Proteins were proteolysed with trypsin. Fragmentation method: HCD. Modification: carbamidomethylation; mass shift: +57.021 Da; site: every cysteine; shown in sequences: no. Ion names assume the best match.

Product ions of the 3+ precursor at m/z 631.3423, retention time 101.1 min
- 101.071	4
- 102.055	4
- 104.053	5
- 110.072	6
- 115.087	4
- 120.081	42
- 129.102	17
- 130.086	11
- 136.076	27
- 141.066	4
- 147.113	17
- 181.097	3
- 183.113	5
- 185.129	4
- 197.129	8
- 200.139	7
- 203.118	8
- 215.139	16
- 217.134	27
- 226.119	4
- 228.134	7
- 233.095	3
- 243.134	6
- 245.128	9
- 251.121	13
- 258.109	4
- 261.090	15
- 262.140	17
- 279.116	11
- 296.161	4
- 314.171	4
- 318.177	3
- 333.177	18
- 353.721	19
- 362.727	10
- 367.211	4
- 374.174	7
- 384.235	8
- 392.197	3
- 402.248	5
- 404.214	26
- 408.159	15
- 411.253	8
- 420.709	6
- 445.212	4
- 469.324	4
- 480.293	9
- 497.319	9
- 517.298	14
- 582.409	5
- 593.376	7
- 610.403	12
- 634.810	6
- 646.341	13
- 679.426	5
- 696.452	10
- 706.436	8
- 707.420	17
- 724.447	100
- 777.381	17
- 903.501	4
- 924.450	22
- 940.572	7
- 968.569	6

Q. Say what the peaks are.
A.
147.113 → y1
262.140 → y2
333.177 → y3
404.214 → y4
517.298 → y5
646.341 → y6
777.381 → y7
924.450 → y8
228.134 → b2
384.235 → b3
497.319 → b4
610.403 → b5
724.447 → b6
362.727 → b6++
411.253 → b7++
968.569 → b8
129.102 → y1-H2O
130.086 → y1-NH3
367.211 → b3-NH3
480.293 → b4-NH3
593.376 → b5-NH3
706.436 → b6-H2O
707.420 → b6-NH3
353.721 → b6-H2O++
402.248 → b7-H2O++
101.071 → a1
200.139 → a2
469.324 → a4
582.409 → a5
696.452 → a6
940.572 → a8
185.129 → internal IA
215.139 → internal EI-CO
217.134 → internal PF-CO
233.095 → internal ME-CO
243.134 → internal EI
245.128 → internal PF
251.121 → internal FM-CO
258.109 → internal AAD
261.090 → internal ME
279.116 → internal FM
296.161 → internal EIA-H2O
314.171 → internal EIA
374.174 → internal MEI
392.197 → internal PFF
408.159 → internal FME
445.212 → internal MEIA
102.055 → Imm-E
104.053 → Imm-M
120.081 → Imm-F

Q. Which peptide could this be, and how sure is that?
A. {"QVRILNPFFMEIAADK": "firm"}

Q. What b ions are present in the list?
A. b2, b3, b4, b5, b6, b7 and b8.

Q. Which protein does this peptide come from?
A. CMP-N-acetylneuraminate-beta-galactosamide-alpha-2,3-sialyltransferase 4 (St3gal4, Q91Y74), residues 228 to 243.

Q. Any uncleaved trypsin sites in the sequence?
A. The count is 1, after R3.

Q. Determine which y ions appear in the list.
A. y1, y2, y3, y4, y5, y6, y7 and y8.